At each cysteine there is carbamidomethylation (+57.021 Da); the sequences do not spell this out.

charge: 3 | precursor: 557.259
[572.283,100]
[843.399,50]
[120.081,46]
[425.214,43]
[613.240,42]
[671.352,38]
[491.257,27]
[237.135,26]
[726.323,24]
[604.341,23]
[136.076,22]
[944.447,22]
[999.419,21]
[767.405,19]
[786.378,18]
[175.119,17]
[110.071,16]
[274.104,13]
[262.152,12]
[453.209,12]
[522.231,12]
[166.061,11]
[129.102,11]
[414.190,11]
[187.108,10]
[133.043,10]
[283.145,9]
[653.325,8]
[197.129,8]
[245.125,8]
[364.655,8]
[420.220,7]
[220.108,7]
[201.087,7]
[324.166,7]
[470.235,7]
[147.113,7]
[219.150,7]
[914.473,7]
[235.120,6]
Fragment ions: y1 +R at 175.12, y2 +S at 262.15, y3 +Y at 425.21, y4 +F at 572.28, y5 +V at 671.35, y6 +D at 786.38, y7 +G at 843.40, y8 +T at 944.45, b2 +VH at 237.14, b3 +S at 324.17, b4 +E at 453.21, b5 +C at 613.24, b6 +L at 726.32, b7(2+) +T at 414.19, b9 +GD at 999.42, y2-NH3 at 245.13, internal-TGD at 274.10, imm H at 110.07, imm F at 120.08, imm C(cam) at 133.04, imm Y at 136.08
What it could be:
#1 VHSECLTGDVFYSR: near certain, 99%
PTMs: only the fixed ones; Elemental formula: C72H108N20O24S; Matched intensity: 74%; Bond coverage: 12 of 13; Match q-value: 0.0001; Protein match: Riboflavin biosynthesis protein RibBA (ribBA, A0A857DHS9); Species: Dehalobacter restrictus

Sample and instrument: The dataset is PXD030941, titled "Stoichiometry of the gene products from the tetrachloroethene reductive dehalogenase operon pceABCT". In terms of species, the sample is from Dehalobacter restrictus. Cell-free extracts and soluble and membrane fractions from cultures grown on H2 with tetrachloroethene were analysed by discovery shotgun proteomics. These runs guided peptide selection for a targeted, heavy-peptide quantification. The digesting enzyme was trypsin. Tandem mass spectra were obtained on Orbitrap Exploris 480 by means of HCD fragmentation.